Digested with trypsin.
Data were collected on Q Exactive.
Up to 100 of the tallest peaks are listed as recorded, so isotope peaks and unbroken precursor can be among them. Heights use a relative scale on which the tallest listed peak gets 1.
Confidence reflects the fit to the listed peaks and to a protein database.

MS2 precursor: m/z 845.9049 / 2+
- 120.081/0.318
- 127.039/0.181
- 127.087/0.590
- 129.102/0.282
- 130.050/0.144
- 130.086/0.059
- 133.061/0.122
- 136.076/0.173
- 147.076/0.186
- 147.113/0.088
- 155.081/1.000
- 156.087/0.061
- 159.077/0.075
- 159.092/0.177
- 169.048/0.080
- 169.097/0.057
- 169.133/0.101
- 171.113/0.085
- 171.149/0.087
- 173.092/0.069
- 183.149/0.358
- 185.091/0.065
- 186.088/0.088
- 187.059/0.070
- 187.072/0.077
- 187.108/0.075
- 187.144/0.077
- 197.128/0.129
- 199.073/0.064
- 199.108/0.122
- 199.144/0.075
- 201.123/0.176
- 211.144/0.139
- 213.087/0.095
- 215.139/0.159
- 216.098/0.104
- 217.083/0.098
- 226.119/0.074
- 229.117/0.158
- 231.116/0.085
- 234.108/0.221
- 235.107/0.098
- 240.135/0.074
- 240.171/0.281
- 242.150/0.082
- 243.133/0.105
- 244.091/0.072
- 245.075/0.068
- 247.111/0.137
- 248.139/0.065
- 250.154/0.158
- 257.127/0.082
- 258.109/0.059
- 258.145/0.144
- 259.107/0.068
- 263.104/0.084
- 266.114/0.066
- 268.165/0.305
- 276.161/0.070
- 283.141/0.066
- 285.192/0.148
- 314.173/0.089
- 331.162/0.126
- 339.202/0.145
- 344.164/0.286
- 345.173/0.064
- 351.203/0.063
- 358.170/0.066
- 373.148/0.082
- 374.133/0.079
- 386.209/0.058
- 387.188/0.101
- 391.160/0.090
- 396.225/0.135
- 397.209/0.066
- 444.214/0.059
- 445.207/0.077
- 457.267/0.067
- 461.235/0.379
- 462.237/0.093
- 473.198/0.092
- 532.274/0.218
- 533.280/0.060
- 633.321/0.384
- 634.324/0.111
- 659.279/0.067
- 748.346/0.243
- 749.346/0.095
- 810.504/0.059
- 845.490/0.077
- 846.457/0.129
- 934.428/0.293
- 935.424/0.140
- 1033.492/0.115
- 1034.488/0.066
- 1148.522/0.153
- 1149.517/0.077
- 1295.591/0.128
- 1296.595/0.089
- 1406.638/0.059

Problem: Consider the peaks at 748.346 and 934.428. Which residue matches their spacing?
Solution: Delta = 186.082; match: tryptophan (W) (residue mass 186.079).

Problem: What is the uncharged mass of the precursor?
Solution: 1689.795 Da. Working: subtract the proton mass 1.00728 from the m/z, then multiply by 2.

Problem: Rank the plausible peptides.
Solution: GPIQFDVWDTAGQEK
Reliability: 99%
Close rivals: none

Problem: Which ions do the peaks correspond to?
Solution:
m/z 120.081: imm(F)
m/z 127.087: a2
m/z 129.102: y1-H2O
m/z 130.086: y1-NH3
m/z 147.113: y1
m/z 155.081: b2
m/z 156.087: b2 isotope
m/z 159.092: imm(W)
m/z 173.092: int(TA)
m/z 183.149: int(PI-CO)
m/z 186.088: int(GQ)
m/z 199.073: int(DT-H2O)
m/z 211.144: int(PI)
m/z 217.083: int(DT)
m/z 235.107: int(FD-CO)
m/z 240.171: a3
m/z 242.150: int(IQ)
m/z 250.154: b3-H2O
m/z 257.127: int(AGQ)
m/z 258.109: int(QE)
m/z 258.145: y2-H2O
m/z 263.104: int(FD)
m/z 268.165: b3
m/z 339.202: int(PIQ)
m/z 358.170: int(TAGQ)
m/z 387.188: y3-NH3
m/z 391.160: int(QFD)
m/z 396.225: b4
m/z 444.214: y4-NH3
m/z 461.235: y4
m/z 462.237: y4 isotope
m/z 532.274: y5
m/z 533.280: y5 isotope
m/z 633.321: y6
m/z 634.324: y6 isotope
m/z 748.346: y7
m/z 749.346: y7 isotope
m/z 934.428: y8
m/z 935.424: y8 isotope
m/z 1033.492: y9
m/z 1034.488: y9 isotope
m/z 1148.522: y10
m/z 1149.517: y10 isotope
m/z 1295.591: y11
m/z 1296.595: y11 isotope